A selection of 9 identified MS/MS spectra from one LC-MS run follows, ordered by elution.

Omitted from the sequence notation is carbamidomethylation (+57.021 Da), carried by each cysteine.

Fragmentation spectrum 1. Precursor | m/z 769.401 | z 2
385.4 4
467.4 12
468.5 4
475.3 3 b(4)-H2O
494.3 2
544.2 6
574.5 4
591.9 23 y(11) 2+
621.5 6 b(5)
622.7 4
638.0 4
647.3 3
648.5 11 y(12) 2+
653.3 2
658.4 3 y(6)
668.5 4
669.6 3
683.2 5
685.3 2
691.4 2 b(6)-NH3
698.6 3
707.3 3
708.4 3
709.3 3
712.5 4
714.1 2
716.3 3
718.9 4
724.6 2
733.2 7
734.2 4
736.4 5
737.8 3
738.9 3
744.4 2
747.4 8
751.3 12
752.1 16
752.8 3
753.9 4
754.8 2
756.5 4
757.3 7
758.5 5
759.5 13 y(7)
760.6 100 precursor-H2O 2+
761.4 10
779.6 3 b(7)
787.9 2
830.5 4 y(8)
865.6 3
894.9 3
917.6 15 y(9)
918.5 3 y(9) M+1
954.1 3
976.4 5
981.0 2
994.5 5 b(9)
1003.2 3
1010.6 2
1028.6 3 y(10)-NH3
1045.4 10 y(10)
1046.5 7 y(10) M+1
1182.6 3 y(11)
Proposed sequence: EIIHQSATNPNSVK
How sure: 99%
Share of listed intensity explained: 51%; Bonds covered: 8 of 13; Species: Borreliella burgdorferi; Neutral mass: 1536.787 Da

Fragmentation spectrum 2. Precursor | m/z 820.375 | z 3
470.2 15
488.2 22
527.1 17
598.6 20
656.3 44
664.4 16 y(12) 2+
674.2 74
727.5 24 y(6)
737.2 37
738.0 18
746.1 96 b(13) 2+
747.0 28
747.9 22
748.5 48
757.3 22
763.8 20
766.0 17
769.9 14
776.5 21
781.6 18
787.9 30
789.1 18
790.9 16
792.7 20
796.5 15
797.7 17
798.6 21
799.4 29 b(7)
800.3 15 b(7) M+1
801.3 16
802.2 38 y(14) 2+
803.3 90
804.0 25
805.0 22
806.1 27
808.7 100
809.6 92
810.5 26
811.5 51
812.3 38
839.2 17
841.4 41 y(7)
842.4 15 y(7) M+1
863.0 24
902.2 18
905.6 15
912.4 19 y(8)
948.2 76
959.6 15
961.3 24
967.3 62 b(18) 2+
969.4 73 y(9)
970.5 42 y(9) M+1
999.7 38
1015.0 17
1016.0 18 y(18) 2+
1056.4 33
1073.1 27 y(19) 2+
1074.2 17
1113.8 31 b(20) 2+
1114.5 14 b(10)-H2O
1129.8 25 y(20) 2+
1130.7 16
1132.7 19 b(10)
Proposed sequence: SNLNNQKGYLDNEGANSNYESK
How sure: 99%
Share of listed intensity explained: 30%; Bonds covered: 12 of 21; Species: Borreliella burgdorferi; Neutral mass: 2458.103 Da

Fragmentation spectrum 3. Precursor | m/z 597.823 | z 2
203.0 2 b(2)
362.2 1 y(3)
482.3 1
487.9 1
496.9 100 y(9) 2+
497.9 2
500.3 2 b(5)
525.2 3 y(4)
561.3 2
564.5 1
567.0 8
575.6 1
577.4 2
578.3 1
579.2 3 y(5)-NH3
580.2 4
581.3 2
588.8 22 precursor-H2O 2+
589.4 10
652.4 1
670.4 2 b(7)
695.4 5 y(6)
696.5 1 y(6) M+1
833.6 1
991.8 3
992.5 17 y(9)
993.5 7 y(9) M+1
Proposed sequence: TTPSIVAYTNK
How sure: 90%
Share of listed intensity explained: 80%; Bonds covered: 4 of 10; Species: Borreliella burgdorferi; Neutral mass: 1193.631 Da

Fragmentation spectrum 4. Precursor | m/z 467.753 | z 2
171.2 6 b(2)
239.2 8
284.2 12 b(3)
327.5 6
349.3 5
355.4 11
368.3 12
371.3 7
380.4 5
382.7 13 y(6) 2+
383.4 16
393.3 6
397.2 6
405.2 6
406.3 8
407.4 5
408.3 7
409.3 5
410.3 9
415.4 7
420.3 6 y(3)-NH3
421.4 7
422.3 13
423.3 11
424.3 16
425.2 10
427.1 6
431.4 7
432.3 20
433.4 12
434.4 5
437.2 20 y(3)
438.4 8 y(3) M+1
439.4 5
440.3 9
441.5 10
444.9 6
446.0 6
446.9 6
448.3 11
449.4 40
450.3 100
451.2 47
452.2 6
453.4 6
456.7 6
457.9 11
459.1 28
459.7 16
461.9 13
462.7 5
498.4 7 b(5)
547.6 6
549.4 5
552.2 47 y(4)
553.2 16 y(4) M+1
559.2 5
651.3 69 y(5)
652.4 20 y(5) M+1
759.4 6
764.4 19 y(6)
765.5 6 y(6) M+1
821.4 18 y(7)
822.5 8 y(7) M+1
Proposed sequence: IGIVDFDR
How sure: 98%
Share of listed intensity explained: 32%; Bonds covered: 5 of 7; Species: Borreliella burgdorferi; Neutral mass: 933.491 Da

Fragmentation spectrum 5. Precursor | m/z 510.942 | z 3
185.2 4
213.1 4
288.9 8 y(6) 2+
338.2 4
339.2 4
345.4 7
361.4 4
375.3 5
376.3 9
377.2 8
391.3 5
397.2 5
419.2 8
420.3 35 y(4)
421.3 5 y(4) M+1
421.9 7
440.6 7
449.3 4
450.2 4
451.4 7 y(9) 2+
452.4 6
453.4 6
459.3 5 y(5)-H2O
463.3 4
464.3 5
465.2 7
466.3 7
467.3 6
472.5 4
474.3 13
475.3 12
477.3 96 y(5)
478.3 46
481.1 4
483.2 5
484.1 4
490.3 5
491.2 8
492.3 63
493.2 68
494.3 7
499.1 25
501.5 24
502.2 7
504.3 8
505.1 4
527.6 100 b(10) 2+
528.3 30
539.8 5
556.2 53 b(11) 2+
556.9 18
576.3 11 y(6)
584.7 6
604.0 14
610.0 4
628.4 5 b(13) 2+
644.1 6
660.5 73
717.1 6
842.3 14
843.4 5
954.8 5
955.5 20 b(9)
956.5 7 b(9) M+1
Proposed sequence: ASDINEVILVGGSTR
How sure: 90%
Share of listed intensity explained: 36%; Bonds covered: 5 of 14; Species: Borreliella burgdorferi; Neutral mass: 1529.804 Da

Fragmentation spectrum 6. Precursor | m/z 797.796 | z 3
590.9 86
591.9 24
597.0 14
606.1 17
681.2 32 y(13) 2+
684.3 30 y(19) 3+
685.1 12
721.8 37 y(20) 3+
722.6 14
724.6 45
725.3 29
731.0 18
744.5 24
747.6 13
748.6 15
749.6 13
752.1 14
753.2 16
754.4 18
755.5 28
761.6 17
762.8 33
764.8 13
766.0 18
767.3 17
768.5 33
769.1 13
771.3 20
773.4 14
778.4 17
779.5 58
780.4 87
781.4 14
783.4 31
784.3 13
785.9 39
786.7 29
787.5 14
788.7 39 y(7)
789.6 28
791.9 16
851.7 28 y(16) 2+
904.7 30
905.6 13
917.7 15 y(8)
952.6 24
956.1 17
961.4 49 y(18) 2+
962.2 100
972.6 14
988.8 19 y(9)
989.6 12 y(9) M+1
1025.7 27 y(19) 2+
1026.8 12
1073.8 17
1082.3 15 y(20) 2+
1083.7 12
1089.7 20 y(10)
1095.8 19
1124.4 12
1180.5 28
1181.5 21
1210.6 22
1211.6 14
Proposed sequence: EVLKGYVLEGTLTAEKTTLVVK
How sure: 99%
Share of listed intensity explained: 20%; Bonds covered: 9 of 21; Species: Borreliella burgdorferi; Neutral mass: 2390.366 Da

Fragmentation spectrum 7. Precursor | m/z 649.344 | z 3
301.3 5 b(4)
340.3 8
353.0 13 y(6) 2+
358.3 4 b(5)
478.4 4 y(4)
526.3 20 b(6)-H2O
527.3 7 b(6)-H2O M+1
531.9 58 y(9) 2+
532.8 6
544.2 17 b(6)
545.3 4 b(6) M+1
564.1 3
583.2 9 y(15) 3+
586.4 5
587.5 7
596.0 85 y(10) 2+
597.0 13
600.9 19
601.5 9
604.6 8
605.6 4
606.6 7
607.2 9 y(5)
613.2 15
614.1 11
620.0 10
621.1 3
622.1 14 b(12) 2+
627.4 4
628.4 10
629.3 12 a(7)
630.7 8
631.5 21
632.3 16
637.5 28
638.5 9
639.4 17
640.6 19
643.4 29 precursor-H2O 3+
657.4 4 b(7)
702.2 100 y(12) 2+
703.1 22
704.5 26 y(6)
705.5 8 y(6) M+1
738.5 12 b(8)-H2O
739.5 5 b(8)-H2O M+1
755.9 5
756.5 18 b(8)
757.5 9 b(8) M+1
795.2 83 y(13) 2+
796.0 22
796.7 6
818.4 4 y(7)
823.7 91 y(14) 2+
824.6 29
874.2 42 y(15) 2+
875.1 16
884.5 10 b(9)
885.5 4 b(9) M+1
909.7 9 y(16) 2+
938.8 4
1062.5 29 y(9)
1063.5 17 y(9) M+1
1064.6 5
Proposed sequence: AGATGWLVKPFNPEALM[+15.9949]K
How sure: 99%
Share of listed intensity explained: 67%; Bonds covered: 12 of 17; Species: Borreliella burgdorferi; Neutral mass: 1945.010 Da

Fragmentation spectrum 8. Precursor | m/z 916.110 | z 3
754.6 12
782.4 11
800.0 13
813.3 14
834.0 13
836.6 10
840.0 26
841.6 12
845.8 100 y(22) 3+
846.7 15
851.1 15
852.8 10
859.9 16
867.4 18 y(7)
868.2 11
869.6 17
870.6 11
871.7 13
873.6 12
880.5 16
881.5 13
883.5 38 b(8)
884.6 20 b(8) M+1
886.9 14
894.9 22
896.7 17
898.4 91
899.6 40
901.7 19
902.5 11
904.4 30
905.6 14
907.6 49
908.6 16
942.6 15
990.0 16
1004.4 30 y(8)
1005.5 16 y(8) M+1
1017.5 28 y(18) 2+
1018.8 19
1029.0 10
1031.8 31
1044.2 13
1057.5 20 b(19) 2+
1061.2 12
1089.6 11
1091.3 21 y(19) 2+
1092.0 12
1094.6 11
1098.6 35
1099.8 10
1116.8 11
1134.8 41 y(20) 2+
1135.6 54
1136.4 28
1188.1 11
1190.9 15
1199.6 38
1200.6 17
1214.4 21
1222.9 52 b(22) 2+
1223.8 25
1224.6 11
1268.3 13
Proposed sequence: VLHESFGIEQGLMTTVHAYTNDQR
How sure: 90%
Share of listed intensity explained: 27%; Bonds covered: 9 of 23; Species: Borreliella burgdorferi; Neutral mass: 2745.308 Da

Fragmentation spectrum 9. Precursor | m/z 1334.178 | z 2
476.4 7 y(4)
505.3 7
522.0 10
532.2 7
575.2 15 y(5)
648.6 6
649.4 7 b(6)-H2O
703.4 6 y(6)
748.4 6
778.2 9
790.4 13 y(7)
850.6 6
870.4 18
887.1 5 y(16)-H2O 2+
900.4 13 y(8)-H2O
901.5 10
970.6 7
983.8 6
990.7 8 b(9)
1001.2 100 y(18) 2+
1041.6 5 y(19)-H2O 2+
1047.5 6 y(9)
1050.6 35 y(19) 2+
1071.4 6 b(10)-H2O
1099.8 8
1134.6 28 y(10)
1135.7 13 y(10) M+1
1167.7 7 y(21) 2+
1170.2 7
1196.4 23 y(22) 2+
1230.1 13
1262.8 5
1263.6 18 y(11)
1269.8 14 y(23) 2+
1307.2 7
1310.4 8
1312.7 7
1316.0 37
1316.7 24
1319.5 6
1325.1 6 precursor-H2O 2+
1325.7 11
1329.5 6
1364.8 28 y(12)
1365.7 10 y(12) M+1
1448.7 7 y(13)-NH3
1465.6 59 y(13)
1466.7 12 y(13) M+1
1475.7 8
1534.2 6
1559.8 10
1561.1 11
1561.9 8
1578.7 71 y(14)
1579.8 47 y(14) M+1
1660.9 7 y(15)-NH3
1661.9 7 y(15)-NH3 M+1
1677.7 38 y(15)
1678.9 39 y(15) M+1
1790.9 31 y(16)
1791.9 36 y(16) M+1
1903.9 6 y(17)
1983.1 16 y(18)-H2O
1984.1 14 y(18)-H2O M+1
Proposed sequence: EFGSFVPILVLTTESEQSKVDEGR
How sure: 99%
Share of listed intensity explained: 74%; Bonds covered: 18 of 23; Species: Borreliella burgdorferi; Neutral mass: 2666.341 Da

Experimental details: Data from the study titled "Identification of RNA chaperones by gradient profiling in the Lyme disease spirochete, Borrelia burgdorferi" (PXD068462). The sample is from Borreliella burgdorferi. Gradient profiling of Borrelia burgdorferi lysate on a glycerol gradient to find RNA-binding proteins that co-sediment with small RNAs and nascent mRNAs. Proteins in each gradient fraction of one lysate were identified by label-free LC-MS/MS; candidate proteins were then tested for RNA chaperone activity in vitro. Conditions of this sample: run type: fraction series; strain: B31-5A4; material: cell lysate; medium: BSK-II medium; extract: glycerol gradient 10-40% fraction; fraction: fraction 2. Digestion of the proteins employed trypsin. Fragment spectra were generated by CID and measured on LTQ Orbitrap Velos. Low-resolution MS/MS; allow 0.5 m/z on fragment masses.